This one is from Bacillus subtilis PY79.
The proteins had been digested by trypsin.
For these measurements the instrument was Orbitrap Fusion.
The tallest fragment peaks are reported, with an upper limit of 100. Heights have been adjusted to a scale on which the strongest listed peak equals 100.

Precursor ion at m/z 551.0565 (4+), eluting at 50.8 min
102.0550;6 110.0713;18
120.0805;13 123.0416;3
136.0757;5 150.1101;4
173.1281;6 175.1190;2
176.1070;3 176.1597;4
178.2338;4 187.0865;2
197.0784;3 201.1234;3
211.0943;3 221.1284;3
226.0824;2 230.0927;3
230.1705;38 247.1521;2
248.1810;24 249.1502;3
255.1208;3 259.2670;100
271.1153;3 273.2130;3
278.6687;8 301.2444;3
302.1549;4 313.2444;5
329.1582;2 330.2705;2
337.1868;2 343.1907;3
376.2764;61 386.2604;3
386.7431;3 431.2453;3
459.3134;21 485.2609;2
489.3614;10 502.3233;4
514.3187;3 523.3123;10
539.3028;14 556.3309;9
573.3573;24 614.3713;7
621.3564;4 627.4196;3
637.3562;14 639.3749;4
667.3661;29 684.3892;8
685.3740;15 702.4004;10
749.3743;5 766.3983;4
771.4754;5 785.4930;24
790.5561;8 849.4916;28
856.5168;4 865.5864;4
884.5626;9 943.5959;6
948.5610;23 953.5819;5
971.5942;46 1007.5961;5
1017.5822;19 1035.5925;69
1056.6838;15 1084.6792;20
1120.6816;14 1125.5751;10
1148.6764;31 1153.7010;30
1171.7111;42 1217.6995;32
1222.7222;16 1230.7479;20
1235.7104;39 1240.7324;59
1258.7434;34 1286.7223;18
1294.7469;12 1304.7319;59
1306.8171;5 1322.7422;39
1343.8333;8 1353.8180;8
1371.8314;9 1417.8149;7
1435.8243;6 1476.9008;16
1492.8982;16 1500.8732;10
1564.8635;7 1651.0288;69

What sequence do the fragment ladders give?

The precursor sits at m/z 551.0565 with charge 4+, so the neutral mass is 2200.197 Da.

Stepping through the y ions from the C-terminus, beginning from water plus a proton (19.018):
y1 376.2764: +357.2586 = K(+229.16)
y2 523.3123: +147.0359 = M(+15.99)
y3 637.3562: +114.0439 = N
y4 766.3983: +129.0421 = E
Gap from the last y ion to MH+: 1434.81 = a gap of unknown composition

Here is the b series, read from the N-terminus and starting from a proton (1.007):
b(n) 849.4916: +848.4843 = a gap of unknown composition
b(n) 948.5610: +99.0694 = V
b(n) 1035.5925: +87.0315 = S
b(n) 1148.6764: +113.0839 = L/I
b(n) 1235.7104: +87.0340 = S
b(n) 1322.7422: +87.0318 = S
b(n) 1435.8243: +113.0821 = L/I
b(n) 1564.8635: +129.0392 = E
Spacing between the final b ion and MH+ minus water: 618.33 = a gap of unknown composition

Putting the steps together: [gap 848.4843]VSLSSLENM[Oxidation]K[TMT6plex]. This is not a full sequence. Any L could be I.

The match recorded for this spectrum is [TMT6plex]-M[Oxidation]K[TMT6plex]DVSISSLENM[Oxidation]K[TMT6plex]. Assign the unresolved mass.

[TMT6plex]-M[Oxidation]K[TMT6plex]D accounts for the 848.4843 gap (calc. 848.483).
Total: 2200.205 Da calculated, 2200.197 Da from the precursor.

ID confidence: 99%
Annotated peaks: imm E = 102.0550, whole tag = 230.1705, y1 = 376.2764, y2-CH4SO = 459.3134, y2 = 523.3123, y3-CH4SO = 573.3573, y3 = 637.3562, y4-CH4SO = 702.4004, y4-NH3 = 749.3743, y4 = 766.3983, b3-CH4SO = 785.4930, b3 = 849.4916, b4-CH4SO = 884.5626, b4 = 948.5610, b5-CH4SO = 971.5942, a5 = 1007.5961, b5-H2O = 1017.5822, b5 = 1035.5925, b6-CH4SO = 1084.6792, a6 = 1120.6816, b6 = 1148.6764, b7-CH4SO = 1171.7111, b7-H2O = 1217.6995, b7 = 1235.7104, b8-CH4SO = 1258.7434, a8 = 1294.7469, b8-H2O = 1304.7319, b8 = 1322.7422, b9-CH4SO = 1371.8314, b9-H2O = 1417.8149, b9 = 1435.8243, b10-CH4SO = 1500.8732, b10 = 1564.8635